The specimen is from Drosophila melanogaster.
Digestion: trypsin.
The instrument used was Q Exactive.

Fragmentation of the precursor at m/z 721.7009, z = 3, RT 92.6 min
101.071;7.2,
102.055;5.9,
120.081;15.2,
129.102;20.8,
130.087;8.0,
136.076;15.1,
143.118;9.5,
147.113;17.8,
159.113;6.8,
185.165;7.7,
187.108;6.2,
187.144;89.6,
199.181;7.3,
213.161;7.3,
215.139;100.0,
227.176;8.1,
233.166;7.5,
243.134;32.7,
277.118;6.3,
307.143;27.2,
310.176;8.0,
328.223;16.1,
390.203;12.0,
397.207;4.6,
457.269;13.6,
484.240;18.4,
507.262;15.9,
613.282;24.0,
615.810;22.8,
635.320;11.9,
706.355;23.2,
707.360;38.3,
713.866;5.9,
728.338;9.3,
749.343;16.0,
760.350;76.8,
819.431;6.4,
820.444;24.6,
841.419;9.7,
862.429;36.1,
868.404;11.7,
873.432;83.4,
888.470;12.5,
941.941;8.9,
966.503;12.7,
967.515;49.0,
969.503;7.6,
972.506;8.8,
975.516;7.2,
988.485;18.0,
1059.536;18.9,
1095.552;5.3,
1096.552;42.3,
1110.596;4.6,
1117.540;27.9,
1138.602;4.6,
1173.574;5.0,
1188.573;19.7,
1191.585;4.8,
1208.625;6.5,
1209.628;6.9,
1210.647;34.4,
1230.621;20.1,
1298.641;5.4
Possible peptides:
1. YKDVDQLLESVIFESSYK | 99%
Mods: none | Precursor error: +1.2 ppm | Bond coverage: 12 of 17 | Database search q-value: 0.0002 | Organism: Drosophila melanogaster | Observed mass: 2162.081 Da | Order taken from the database: Y1-Q6
Peak labels: 101.071 is imm Q; 102.055 is imm E; 120.081 is imm F; 129.102 is y1-H2O; 130.087 is y1-NH3; 136.076 is imm Y; 147.113 is y1; 307.143 is y5^2; 310.176 is y2; 390.203 is int(IFE); 397.207 is y3; 484.240 is y4; 613.282 is y5; 749.343 is b6; 760.350 is y6; 862.429 is b7; 873.432 is y7; 972.506 is y8; 975.516 is b8; 1059.536 is y9; 1173.574 is b10-H2O; 1188.573 is y10; 1191.585 is b10